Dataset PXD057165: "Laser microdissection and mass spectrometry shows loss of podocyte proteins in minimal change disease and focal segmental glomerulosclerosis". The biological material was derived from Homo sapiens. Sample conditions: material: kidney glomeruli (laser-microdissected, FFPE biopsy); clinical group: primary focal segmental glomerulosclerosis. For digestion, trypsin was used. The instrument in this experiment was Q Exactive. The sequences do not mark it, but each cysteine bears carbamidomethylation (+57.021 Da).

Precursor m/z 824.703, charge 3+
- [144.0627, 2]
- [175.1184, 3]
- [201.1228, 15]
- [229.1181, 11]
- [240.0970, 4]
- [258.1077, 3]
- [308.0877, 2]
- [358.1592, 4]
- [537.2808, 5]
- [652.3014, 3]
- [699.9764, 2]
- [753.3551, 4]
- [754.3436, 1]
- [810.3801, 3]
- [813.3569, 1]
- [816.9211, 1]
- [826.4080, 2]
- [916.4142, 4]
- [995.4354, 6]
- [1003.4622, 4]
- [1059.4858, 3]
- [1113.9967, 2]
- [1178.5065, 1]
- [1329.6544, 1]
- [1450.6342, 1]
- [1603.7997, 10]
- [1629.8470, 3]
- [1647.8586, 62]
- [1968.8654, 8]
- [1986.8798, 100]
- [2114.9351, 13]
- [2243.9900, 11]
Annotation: 175.1184 y1, 201.1228 a2, 229.1181 b2, 240.0970 internal EQ-H2O, 258.1077 internal EQ, 358.1592 b3, 537.2808 y4, 652.3014 y5, 753.3551 y6, 810.3801 internal PTYRYE, 813.3569 y13^2+, 916.4142 y7, 1003.4622 y8, 1113.9967 y18-NH3^2+, 1968.8654 y16-H2O, 1986.8798 y16, 2114.9351 y17, 2243.9900 y18
Suggested sequence: DLEQPTYRYESSSYTDQFSR
Certainty: 0.99
Modified residues: none; Elemental formula: C107H154N28O40; Monoisotopic mass: 2471.0877 Da; Cleavages seen: 10 of 19; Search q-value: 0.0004; Protein: Tight junction protein 1 (TJP1, Q07157); Protein positions: 1053-1072; Taxon: Homo sapiens